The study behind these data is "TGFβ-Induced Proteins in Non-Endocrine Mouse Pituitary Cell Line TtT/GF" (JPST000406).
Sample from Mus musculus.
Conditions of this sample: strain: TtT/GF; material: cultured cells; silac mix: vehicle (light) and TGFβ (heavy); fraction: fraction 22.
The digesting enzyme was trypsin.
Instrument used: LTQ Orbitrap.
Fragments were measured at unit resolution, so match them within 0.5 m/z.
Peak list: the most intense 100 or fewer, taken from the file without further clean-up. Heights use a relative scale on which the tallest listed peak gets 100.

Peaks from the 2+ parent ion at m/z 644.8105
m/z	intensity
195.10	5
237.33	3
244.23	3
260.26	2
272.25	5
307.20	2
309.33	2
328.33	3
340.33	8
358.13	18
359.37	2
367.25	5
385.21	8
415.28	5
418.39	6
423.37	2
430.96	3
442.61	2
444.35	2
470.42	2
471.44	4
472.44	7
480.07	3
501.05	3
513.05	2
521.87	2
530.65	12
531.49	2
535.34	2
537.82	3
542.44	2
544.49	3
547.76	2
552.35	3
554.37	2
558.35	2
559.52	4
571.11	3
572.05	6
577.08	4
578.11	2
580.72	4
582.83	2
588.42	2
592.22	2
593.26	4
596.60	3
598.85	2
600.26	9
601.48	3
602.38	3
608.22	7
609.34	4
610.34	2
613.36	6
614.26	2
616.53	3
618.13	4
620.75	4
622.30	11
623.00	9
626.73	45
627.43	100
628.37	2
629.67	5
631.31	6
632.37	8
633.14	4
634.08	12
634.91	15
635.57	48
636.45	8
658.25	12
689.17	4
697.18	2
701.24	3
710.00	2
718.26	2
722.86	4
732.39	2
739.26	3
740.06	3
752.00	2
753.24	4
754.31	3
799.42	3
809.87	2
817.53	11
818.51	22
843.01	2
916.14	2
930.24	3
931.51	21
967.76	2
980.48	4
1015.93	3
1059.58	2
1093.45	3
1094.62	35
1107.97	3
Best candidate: GHYLC(cam)SVYGAR(+6), very high, 99%
PTMs: carbamidomethylation on C5 and a heavy SILAC label on R11 | Precursor error: -4.7 ppm | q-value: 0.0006 | Protein match: Dehydrogenase/reductase SDR family member 1 (Dhrs1, Q99L04) | Position in protein: 126-136 | Measured neutral mass: 1287.606 Da
Ions assigned: 309.33 y3, 472.44 y4, 658.25 y6, 818.51 y7, 931.51 y8, 1094.62 y9, 195.10 b2, 358.13 b3, 631.31 b5, 718.26 b6, 817.53 b7, 980.48 b8, 340.33 b3-H2O, 613.36 b5-H2O, 799.42 b7-H2O, 635.57 prec-H2O++, 614.26 b5-H2O iso1